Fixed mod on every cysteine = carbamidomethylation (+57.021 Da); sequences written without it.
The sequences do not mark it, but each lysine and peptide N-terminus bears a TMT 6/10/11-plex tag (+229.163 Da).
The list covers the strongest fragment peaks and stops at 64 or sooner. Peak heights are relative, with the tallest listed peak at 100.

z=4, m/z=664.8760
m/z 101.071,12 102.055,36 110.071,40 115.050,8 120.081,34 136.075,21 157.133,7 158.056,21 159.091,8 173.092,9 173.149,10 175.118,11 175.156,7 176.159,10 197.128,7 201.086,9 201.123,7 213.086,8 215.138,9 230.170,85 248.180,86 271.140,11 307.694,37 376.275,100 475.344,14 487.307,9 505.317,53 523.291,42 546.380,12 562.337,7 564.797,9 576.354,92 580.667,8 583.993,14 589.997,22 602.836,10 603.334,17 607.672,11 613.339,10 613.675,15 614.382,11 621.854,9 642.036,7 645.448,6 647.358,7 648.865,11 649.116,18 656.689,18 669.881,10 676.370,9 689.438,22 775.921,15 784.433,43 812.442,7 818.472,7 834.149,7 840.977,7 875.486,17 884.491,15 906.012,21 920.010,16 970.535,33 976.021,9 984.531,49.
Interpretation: RLDTEELRLPDISAEIAEK
Confidence in the match: firm, 99%
Mods: only the fixed ones
Chemical formula: C110[13C]8H200N28[15N]2O38
Backbone bonds with an ion: 11 of 18
Organism: Mus musculus
Order not shown by the fragments: R1-D3, T4-R8, L9-P10
Fragment matches:
102.055: E immonium
173.092: int AE-28
201.086: int AE
201.123: int IS
213.086: int PD
230.170: intact tag
307.694: b3^2+
376.275: y1
487.307: y2-18
505.317: y2
523.291: b11^3+
576.354: y3
589.997: b13^3+
602.836: y9^2+
613.339: b8-17^2+
613.675: b14^3+
614.382: b3
621.854: b8^2+
656.689: b15^3+
669.881: b9-17^2+
689.438: y4
775.921: b11-17^2+
784.433: b11^2+
840.977: b12^2+
875.486: b13-18^2+
884.491: b13^2+
920.010: b14^2+
976.021: b15-17^2+
984.531: b15^2+

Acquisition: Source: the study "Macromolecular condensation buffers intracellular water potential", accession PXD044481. The biological material was derived from Mus musculus. Experimental condition: material: primary lung fibroblasts; tmt channels: control, hypoosmotic, hyperosmotic, low temperature, high temperature (duplicates) mixed in one run. Proteins were cut into peptides with trypsin. Fragmentation by HCD; spectra measured on Q Exactive.